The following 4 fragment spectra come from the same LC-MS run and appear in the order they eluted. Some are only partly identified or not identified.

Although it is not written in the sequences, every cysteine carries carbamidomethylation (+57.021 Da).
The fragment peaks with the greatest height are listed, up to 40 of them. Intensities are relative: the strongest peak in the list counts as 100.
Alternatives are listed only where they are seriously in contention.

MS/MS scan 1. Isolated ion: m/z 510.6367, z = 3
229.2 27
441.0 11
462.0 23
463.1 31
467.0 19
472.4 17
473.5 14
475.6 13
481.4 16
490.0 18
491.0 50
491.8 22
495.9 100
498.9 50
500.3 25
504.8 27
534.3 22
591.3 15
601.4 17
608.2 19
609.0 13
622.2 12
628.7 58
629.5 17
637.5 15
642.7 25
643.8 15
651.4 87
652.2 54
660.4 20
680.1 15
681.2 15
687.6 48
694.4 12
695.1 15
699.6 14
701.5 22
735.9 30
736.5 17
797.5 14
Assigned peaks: no ion series assigned
Interpretation: no reliable match
Precursor neutral mass: 1528.888 Da

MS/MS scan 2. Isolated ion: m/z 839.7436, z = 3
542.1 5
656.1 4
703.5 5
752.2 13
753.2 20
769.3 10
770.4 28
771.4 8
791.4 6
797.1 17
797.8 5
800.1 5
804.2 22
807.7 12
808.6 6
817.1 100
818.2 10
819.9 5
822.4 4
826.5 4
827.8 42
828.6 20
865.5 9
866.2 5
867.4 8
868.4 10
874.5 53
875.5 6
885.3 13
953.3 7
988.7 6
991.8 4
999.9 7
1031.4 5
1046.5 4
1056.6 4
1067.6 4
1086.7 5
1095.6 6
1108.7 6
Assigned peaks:
y6	703.5
b6-NH3	753.2
b6	770.4
b6 13C	771.4
y14^2+	817.1
y15-H2O^2+	865.5
b7-H2O	867.4
b7-NH3	868.4
y15^2+	874.5
b7	885.3
b17^2+	1031.4
Interpretation: RRNDLDDPERGMIFVCSATHK
Chance of being right: 90%
Next best: none
Calculated monoisotopic mass: 2516.2013 Da
Precursor neutral mass: 2516.209 Da

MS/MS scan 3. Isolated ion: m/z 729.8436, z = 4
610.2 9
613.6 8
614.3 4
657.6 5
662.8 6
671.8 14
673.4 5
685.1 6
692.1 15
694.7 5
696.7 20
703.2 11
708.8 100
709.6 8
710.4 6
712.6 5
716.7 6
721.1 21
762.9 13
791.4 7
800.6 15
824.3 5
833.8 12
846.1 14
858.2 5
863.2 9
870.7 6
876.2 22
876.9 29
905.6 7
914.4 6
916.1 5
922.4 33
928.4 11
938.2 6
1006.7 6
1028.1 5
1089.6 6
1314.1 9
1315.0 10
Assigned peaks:
a8	914.4
Interpretation: GSYWTLHPDSGNMFENGCYLRRQK
Chance of being right: 60%
Next best: something unlisted (40%)
Precursor neutral mass: 2915.345 Da

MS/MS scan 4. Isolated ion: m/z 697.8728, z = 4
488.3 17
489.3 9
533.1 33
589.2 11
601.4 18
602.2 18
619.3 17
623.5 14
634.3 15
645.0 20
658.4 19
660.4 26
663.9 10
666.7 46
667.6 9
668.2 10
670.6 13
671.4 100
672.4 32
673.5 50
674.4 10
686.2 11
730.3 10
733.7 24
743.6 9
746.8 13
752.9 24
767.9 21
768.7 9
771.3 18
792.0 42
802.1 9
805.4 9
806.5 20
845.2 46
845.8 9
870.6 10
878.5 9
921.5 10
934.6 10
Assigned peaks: no ion series assigned
Interpretation: unidentified
Precursor neutral mass: 2787.462 Da

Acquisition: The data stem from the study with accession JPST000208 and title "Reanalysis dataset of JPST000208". The sample under study is from Homo sapiens. Experimental condition: material: cultured cells; health: colorectal cancer; mixed cell lines: SW480 (non-metastatic) and SW620 (metastatic). Proteins were proteolysed with trypsin. What were the spectra measured on? LTQ Orbitrap Velos. Fragment masses are of low resolution, good to about 0.5 m/z.